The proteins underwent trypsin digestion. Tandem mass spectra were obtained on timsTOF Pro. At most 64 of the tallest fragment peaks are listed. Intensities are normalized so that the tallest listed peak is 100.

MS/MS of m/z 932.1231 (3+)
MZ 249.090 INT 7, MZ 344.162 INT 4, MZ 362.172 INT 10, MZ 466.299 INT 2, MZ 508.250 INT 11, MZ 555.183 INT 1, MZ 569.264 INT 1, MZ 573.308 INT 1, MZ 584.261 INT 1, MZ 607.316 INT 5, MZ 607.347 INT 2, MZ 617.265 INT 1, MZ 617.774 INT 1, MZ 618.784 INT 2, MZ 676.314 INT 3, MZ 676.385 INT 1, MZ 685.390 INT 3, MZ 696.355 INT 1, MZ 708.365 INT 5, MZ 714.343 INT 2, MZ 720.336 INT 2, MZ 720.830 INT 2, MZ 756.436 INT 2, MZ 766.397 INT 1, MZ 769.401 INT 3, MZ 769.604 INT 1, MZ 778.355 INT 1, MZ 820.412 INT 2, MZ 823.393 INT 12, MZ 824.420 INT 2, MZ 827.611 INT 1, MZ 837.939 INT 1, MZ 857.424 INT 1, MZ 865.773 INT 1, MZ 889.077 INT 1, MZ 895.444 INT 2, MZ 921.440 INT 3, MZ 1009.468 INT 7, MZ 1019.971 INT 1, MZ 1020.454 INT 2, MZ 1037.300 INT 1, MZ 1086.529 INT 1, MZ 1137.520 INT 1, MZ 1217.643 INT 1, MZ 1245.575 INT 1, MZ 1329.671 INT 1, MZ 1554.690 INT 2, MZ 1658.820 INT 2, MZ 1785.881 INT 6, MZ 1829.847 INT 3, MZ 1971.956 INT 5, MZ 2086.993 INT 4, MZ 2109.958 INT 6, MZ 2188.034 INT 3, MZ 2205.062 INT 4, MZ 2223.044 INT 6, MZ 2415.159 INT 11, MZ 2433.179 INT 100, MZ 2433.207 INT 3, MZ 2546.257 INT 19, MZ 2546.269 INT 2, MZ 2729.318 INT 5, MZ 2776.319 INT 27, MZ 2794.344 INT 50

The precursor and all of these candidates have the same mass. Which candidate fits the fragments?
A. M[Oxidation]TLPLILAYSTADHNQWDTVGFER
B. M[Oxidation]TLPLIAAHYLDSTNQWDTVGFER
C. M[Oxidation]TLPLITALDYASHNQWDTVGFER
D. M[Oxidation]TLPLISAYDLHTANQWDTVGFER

Candidate B.

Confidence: confident, 99%
Peak assignments:
249.090,b2
344.162,b3-H2O
362.172,b3
466.299,PLIAA internal
508.250,y4
569.264,y9++
607.316,y5
617.774,y10-NH3++
685.390,b6
708.365,y6
720.336,y12++
756.436,b7
820.412,b15-H2O++
823.393,y7
1009.468,y8
1019.971,y17++
1137.520,y9
1554.690,y13
1785.881,b16
1971.956,b17
2086.993,b18
2109.958,y18
2188.034,b19
2205.062,y19-H2O
2223.044,y19
2415.159,y21-H2O
2433.179,y21
2546.269,y22
2794.344,parent